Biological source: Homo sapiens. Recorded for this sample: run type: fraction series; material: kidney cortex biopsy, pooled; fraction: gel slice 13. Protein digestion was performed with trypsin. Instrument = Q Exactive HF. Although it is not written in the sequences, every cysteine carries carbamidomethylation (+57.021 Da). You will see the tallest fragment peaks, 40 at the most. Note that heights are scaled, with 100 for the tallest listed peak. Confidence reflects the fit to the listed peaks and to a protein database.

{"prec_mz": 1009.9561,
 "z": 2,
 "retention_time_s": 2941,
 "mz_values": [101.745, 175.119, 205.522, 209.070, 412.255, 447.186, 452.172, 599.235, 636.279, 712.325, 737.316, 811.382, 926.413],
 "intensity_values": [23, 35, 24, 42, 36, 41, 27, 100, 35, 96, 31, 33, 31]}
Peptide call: [Delta:H(2)C(2)]-HGCAFLVDEVQTGGGCTGK
Confidence in the match: 0.35
Competing matches: none
Neutral mass: 2017.898 Da
Fragment annotation: 599.24 (b5), 712.33 (b6), 636.28 (y7), 811.38 (b7), 926.41 (b8), 737.32 (y8), 452.17 (b4)